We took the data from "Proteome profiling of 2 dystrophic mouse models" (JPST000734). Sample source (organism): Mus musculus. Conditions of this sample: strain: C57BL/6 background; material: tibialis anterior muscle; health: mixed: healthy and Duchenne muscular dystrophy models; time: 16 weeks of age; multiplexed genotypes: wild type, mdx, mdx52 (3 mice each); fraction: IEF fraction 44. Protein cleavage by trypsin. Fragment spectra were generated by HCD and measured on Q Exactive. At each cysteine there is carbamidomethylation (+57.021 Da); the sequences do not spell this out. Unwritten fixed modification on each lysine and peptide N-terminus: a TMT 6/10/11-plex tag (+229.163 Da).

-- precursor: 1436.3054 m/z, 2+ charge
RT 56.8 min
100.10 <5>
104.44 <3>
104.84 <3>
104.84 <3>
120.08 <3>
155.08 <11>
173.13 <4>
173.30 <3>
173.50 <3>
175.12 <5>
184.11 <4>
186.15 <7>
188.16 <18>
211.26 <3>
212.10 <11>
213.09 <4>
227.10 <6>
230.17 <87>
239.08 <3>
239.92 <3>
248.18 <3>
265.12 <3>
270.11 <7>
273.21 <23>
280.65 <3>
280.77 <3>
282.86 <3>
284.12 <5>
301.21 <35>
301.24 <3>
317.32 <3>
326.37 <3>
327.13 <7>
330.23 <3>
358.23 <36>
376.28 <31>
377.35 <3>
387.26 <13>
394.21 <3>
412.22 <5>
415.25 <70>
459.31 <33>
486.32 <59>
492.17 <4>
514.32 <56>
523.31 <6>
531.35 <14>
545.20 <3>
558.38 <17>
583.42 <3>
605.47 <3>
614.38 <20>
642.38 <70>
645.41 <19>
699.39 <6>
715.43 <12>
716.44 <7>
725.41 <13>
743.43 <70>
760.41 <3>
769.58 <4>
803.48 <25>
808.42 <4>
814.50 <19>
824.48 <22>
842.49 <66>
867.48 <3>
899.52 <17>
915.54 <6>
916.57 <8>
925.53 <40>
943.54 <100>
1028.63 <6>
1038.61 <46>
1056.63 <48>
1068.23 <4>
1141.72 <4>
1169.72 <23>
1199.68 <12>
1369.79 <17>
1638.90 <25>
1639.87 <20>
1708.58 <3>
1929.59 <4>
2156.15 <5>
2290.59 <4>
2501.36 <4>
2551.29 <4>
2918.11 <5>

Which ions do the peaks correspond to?
y1 +K at 376.28, y2 +M[Oxidation] at 523.31, y6 at 867.48, b1 +A at 301.21, b2 +G at 358.23, b3 +G at 415.25, b4 +V at 514.32, b5 +Q at 642.38, b6 +T at 743.43, b7 +V at 842.49, b8 +T at 943.54, b9 +L at 1056.63, b10 +I at 1169.72, y2-CH4SO at 459.31, y3-CH4SO at 558.38, y4-CH4SO at 645.41, y6-CH4SO at 803.48, y7-CH4SO at 916.57, y10-CH4SO at 1199.68, y12-CH4SO at 1369.79, y15-CH4SO at 1638.90, b6-H2O at 725.41, b7-H2O at 824.48, b8-H2O at 925.53, b9-H2O at 1038.61, a1 at 273.21, a2 at 330.23, a3 at 387.26, a4 at 486.32, a5 at 614.38, a6 at 715.43, a7 at 814.50, a9 at 1028.63, a10 at 1141.72, int PG at 155.08, int PE at 227.10, int PGD at 270.11, int GPE at 284.12, int PGDG at 327.13, tag ion at 230.17

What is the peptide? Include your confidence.
AGGVQTVTLIPGDGIGPEISASVM[Oxidation]K, probability 0.99

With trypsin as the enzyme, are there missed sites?
There are none.

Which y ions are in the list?
y1, y2 and y6.